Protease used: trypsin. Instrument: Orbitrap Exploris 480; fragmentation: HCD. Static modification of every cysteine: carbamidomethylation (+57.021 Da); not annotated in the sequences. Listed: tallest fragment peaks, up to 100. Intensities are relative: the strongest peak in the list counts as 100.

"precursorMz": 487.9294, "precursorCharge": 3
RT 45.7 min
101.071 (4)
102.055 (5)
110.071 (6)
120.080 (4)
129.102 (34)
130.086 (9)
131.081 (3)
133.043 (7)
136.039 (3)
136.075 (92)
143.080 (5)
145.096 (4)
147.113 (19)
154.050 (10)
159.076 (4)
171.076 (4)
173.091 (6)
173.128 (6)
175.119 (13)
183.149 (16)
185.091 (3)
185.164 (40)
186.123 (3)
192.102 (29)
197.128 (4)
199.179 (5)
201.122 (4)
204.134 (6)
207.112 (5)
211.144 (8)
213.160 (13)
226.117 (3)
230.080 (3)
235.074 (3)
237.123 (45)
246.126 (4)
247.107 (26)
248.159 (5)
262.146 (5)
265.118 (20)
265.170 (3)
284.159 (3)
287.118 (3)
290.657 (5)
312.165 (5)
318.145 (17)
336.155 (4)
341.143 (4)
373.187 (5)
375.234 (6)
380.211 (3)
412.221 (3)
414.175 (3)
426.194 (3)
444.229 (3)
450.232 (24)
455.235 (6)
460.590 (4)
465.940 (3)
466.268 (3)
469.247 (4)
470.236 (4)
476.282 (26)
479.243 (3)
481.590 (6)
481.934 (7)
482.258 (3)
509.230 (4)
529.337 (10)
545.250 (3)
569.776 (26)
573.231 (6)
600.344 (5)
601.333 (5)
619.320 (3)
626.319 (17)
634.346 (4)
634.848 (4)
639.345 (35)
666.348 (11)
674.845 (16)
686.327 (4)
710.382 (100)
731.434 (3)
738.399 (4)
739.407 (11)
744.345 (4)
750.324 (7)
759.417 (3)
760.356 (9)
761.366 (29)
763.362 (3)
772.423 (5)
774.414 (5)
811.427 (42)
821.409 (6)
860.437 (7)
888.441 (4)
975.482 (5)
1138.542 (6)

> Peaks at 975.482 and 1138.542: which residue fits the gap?
Observed difference: 163.060. Matching residue: tyrosine (Y). Residue mass: 163.063.

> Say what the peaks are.
147.113 is y1 | 380.211 is y6(2+) | 975.482 is y8 | 1138.542 is y9 | 569.776 is y9(2+) | 626.319 is y10(2+) | 674.845 is y11(2+) | 450.232 is y11(3+) | 211.144 is b2 | 129.102 is y1-H2O | 130.086 is y1-NH3 | 479.243 is y8-H2O(2+) | 183.149 is a2 | 102.055 is E immonium | 136.075 is Y immonium

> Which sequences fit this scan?
IPIYSENRDNIK
Match probability: 99%
Runners-up: none